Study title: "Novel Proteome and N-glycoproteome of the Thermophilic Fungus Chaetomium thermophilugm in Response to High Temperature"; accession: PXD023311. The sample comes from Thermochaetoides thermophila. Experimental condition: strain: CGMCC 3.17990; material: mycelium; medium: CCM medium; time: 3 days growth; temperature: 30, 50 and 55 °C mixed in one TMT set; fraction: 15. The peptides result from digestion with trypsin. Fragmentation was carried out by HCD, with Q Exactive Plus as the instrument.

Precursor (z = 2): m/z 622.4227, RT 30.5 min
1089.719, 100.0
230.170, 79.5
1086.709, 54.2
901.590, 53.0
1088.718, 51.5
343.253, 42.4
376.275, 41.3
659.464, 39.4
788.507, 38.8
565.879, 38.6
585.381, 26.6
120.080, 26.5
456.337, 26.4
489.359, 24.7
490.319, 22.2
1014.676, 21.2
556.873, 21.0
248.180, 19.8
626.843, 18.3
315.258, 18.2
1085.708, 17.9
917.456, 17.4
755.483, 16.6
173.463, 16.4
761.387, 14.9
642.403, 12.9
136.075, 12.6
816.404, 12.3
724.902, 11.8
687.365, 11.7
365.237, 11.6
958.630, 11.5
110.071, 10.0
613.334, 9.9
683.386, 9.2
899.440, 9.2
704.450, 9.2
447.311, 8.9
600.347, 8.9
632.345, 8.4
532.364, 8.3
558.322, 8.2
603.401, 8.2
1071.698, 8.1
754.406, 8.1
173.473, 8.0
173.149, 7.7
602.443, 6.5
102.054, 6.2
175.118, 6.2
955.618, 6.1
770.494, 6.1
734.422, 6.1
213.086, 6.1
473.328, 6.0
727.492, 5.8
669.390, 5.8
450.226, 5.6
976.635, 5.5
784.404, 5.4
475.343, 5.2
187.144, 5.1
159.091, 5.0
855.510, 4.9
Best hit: (tmt)-LIEGIK(tmt)L [possible]; or (tmt)-LLEGLK(tmt)L [possible]
Mass alone cannot separate the I and L versions.
Measured neutral mass: 1242.831 Da
Peak identities (first sequence): 489.359 = y2 +K(tmt)L | 602.443 = y3 +I | 659.464 = y4 +G | 788.507 = y5 +E | 901.590 = y6 +I | 343.253 = b1 +(tmt)-L | 456.337 = b2 +I | 585.381 = b3 +E | 642.403 = b4 +G | 755.483 = b5 +I | 556.873 = b6++ +K(tmt) | 770.494 = y5-H2O | 315.258 = a1 | 727.492 = a5 | 102.054 = E immonium | 230.170 = tag ion